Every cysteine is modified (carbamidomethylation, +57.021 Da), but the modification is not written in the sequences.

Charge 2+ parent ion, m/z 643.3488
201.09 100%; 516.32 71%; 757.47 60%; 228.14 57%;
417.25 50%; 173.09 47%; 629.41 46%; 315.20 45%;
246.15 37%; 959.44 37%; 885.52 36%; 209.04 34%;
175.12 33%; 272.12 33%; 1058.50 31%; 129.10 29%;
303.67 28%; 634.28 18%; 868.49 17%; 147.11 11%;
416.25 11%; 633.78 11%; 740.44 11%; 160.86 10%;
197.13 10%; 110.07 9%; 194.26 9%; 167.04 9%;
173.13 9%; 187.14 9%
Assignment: AEAEQQIVK[+43.0058]AR
Match probability: 90%
Calculated monoisotopic mass: 1284.6786 Da
Explained intensity: 64%
Backbone bonds with an ion: 9 of 10
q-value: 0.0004
Observed mass: 1284.683 Da
Interpreted peaks:
175.12: y1
246.15: y2
417.25: y3
516.32: y4
629.41: y5
315.20: y5²⁺
757.47: y6
885.52: y7
201.09: b2
272.12: b3
740.44: y6-NH3
868.49: y7-NH3
173.09: a2

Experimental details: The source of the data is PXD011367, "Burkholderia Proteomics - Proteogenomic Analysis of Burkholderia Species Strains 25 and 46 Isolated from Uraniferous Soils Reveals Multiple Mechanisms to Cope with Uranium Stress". Origin (species): Burkholderia sp. H5.7(2011). Digest: trypsin. Source instrument: Q Exactive.